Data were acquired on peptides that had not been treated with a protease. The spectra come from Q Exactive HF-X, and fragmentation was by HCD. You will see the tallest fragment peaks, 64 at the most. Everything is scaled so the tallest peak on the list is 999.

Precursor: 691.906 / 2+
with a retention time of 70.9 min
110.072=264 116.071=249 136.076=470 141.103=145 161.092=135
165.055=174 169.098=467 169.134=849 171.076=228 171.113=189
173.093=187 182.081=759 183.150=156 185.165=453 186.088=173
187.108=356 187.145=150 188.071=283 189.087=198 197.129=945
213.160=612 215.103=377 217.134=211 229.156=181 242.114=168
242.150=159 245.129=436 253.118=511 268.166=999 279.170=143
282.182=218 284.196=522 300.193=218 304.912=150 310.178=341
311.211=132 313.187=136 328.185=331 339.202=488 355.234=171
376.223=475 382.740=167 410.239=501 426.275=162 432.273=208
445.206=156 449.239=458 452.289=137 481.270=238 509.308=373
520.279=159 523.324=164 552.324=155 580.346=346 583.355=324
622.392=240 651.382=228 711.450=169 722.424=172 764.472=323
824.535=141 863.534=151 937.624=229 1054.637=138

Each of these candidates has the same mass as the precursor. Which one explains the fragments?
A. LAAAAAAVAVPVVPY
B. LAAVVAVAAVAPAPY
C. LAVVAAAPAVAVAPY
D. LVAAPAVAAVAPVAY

D, i.e. LVAAPAVAAVAPVAY.

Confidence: very high
Identified fragments:
m/z 136.076: Y immonium
m/z 182.081: y1
m/z 185.165: a2
m/z 213.160: b2
m/z 242.150: internal VAA
m/z 253.118: y2
m/z 268.166: internal PAV
m/z 284.196: b3
m/z 313.187: internal AVAA
m/z 339.202: internal VAAP
m/z 355.234: b4
m/z 410.239: internal PAVAA
m/z 449.239: y4
m/z 452.289: b5
m/z 509.308: internal PAVAAV
m/z 520.279: y5
m/z 523.324: b6
m/z 622.392: b7
m/z 764.472: b9
m/z 863.534: b10